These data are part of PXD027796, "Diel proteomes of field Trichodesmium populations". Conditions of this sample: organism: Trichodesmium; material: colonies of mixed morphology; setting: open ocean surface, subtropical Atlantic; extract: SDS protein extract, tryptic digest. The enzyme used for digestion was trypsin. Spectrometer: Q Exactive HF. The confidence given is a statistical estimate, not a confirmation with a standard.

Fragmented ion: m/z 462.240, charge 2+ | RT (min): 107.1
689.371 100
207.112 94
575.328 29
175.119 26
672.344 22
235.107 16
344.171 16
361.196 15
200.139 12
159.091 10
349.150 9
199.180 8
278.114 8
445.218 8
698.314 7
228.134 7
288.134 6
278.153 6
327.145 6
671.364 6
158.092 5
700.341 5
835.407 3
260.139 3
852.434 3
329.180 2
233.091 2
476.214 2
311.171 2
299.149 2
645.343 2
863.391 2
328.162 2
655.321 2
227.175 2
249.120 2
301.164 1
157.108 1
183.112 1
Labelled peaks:
- y(1) +R, 175.119
- y(2) +W, 361.196
- y(4) +IT, 575.328
- y(5) +N, 689.371
- y(6) +Y, 852.434
- b(2) +AY, 235.107
- b(3) +N, 349.150
- y(1)-H2O, 157.108
- y(1)-NH3, 158.092
- y(2)-NH3, 344.171
- y(3)-NH3, 445.218
- y(5)-H2O, 671.364
- y(5)-NH3, 672.344
- y(6)-NH3, 835.407
- a(2), 207.112
- int. NI-CO, 200.139
- int. NI, 228.134
- int. TW-CO, 260.139
- int. YN, 278.114
- int. TW, 288.134
- int. NIT-H2O, 311.171
- int. NIT, 329.180
- imm W, 159.091
Suggested sequence: AYNITWR
Confidence: 99%
Chemical formula: C43H62N12O11; Theoretical neutral mass: 922.4661 Da; Share of listed intensity explained: 88%; Cleavages seen: 5 of 6; Measured neutral mass: 922.465 Da; Termini: one end was not made by the enzyme; Stretches of unproven order: I4-T5